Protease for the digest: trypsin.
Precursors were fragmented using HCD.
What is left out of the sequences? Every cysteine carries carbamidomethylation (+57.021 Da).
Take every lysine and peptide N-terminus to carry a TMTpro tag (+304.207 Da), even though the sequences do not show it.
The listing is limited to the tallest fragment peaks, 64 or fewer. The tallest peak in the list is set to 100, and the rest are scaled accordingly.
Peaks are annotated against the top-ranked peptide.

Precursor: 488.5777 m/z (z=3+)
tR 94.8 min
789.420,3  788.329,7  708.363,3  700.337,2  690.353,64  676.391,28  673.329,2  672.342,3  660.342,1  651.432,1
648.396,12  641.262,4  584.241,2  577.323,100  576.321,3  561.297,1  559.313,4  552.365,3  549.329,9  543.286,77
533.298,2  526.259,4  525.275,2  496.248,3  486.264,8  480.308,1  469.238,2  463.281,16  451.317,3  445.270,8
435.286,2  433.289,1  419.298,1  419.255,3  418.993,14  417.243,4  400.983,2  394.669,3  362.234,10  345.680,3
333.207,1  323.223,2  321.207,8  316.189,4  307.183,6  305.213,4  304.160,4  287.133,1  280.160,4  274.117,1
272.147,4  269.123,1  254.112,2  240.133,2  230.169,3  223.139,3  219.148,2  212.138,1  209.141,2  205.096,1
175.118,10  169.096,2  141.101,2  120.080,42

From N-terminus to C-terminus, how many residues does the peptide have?
Residue count: 10.

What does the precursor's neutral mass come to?
Computed: 1462.711 Da. Method: (m/z − 1.00728) × 3.

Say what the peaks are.
m/z 175.118: y(1) +R
m/z 304.160: y(2) +E
m/z 417.243: y(3) +L
m/z 584.241: y(4) +S(ph)
m/z 641.262: y(5) +G
m/z 788.329: y(6) +F
m/z 394.669: y(6)(2+)
m/z 362.234: b(1) +G
m/z 463.281: b(2) +T
m/z 577.323: b(3) +N
m/z 676.391: b(4) +V
m/z 287.133: y(2)-NH3
m/z 486.264: y(4)-H3PO4
m/z 543.286: y(5)-H3PO4
m/z 272.147: y(5)-H3PO4(2+)
m/z 690.353: y(6)-H3PO4
m/z 345.680: y(6)-H3PO4(2+)
m/z 789.420: y(7)-H3PO4
m/z 445.270: b(2)-H2O
m/z 559.313: b(3)-H2O
m/z 435.286: a(2)
m/z 549.329: a(3)
m/z 648.396: a(4)
m/z 205.096: FG internal
m/z 120.080: F immonium
m/z 305.213: cleaved tag

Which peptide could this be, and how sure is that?
* GTNVFGS(ph)LER [very high]

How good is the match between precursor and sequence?
Taking 488.5787 as the calculated m/z, the error equals -2.0 ppm.